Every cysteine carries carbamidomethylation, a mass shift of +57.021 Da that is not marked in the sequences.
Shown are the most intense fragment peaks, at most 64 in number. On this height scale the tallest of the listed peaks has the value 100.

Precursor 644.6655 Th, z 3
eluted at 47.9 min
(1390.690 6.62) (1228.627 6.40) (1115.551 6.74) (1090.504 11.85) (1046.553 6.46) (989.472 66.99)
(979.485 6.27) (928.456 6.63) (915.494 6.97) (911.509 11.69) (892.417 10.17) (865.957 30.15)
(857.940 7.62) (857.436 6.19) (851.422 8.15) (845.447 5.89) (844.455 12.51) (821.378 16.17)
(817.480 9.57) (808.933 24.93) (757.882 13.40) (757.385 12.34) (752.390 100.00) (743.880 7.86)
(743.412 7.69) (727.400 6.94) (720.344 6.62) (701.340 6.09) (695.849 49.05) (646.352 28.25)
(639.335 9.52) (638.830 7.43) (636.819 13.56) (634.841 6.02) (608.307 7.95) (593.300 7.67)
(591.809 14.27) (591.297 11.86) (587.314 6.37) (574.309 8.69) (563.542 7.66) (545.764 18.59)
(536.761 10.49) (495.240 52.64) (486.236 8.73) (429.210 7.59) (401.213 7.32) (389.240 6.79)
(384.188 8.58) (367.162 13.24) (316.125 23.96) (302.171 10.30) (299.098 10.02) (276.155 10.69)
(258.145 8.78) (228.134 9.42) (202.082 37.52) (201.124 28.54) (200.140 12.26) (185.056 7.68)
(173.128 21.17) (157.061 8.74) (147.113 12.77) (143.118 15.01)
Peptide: SNNIINETTTRNNALEK
Chance of being right: 0.99
Alternatives: none
Modified residues: none | Monoisotopic mass: 1930.9708 Da | Precursor error: +2.0 ppm | Share of listed intensity explained: 44% | Bond coverage: 10 of 16 | From protein: Structural maintenance of chromosomes protein 4 (SMC4, Q9NTJ3) | Observed mass: 1930.975 Da | Order not shown by the fragments: S1-N2, E7-T8, R11-A14
Fragment ions:
y1	147.113
b2-NH3	185.056
int NI-CO	200.140
b2	202.082
int NI	228.134
y2-H2O	258.145
y2	276.155
b3-NH3	299.098
b3	316.125
y3	389.240
a4	401.213
b4	429.210
y11 2+	638.830
y11 2+ isotope	639.335
y12 2+	695.849
y13-NH3 2+	743.880
y13 2+	752.390
y14 2+	808.933
y7	844.455
y15-NH3 2+	857.436
y15-NH3 2+ isotope	857.940
y15 2+	865.957
y9	1046.553
y12	1390.690

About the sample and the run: organism=Homo sapiens. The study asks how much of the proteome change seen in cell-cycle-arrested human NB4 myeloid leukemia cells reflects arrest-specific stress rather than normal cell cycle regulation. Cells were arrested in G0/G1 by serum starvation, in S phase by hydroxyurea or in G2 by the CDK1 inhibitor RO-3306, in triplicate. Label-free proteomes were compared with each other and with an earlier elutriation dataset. Experimental condition: strain: NB4; material: cells; medium: RPMI-1640; method: label-free nanoLC-MS/MS, Q Exactive, Top10 HCD. Digestion: trypsin. Fragmentation: HCD.